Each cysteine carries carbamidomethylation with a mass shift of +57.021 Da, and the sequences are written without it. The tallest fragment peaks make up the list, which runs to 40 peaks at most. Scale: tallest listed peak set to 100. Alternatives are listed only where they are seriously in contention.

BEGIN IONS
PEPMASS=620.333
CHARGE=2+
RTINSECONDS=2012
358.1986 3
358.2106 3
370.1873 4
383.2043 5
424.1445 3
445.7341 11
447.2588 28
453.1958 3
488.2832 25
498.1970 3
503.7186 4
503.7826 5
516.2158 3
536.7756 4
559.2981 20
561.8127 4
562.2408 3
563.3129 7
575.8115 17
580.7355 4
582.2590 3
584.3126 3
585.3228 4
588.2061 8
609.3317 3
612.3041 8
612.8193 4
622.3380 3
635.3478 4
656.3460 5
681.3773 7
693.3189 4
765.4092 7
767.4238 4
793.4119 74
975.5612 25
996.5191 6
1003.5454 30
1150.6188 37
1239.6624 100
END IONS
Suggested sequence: SRPFAPHPLFA - 99%
PTMs: none
Intensity explained: 70%
Source protein: CTP synthase (pyrG, B8GW64)
Protein's organism: Caulobacter vibrioides
Termini: one end was not made by the enzyme
Residues whose order the peaks leave open: S1-R2, P3-A5
Identified fragments: 1239.66 (precursor) | 793.41 (b7) | 1150.62 (b10) | 1003.55 (b9) | 447.26 (y4) | 559.30 (b5) | 575.81 (b10++) | 445.73 (b8++) | 765.41 (a7) | 681.38 (y6) | 996.52 (y9) | 656.35 (b6) | 358.21 (PLF internal) | 584.31 (y5)

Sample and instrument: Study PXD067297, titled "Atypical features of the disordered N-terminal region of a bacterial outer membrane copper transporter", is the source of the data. The sample derives from Caulobacter vibrioides NA1000. Conditions of this sample: strain: NA1000; medium: PYE. Digested with trypsin. Instrument used: timsTOF Pro.